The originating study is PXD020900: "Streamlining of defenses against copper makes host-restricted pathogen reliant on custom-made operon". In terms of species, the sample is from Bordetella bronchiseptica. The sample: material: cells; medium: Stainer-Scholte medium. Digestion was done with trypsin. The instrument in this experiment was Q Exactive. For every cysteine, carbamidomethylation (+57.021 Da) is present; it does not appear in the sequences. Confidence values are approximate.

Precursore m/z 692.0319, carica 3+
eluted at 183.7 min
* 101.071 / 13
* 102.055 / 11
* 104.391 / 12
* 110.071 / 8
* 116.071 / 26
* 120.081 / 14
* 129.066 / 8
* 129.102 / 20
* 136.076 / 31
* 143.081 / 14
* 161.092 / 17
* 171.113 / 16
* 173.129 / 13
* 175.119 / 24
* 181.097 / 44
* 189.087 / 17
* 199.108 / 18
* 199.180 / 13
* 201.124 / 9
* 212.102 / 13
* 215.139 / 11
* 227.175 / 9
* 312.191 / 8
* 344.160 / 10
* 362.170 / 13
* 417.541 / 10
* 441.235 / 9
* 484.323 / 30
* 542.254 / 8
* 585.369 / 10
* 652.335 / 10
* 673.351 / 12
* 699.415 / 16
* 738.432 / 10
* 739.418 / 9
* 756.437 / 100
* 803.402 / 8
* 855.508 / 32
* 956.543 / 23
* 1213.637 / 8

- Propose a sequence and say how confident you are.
  1. STPTYPTIEQTVGNTPLVR 99%

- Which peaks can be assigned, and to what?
  175.119	y1
484.323	y4
585.369	y5
699.415	y6
756.437	y7
855.508	y8
956.543	y9
1213.637	y11
189.087	b2
738.432	y7-H2O
739.418	y7-NH3
161.092	a2
171.113	internal TP-CO
173.129	internal TV-CO
181.097	internal TP-H2O
199.108	internal TP
201.124	internal TV
215.139	internal TI
312.191	internal PTI
344.160	internal PTY-H2O
362.170	internal PTY
441.235	internal PTIE
673.351	internal PTYPTI
101.071	imm Q
102.055	imm E
136.076	imm Y

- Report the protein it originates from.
  Cysteine synthase (cysM, A0ABR4RA02), residues 2 to 20.

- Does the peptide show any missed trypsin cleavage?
  No.

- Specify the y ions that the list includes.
  y1, y4, y5, y6, y7, y8, y9 and y11.

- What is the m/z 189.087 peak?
  Ion b2 is the peak at m/z 189.087: the first 2 residues (ST), charge 1+.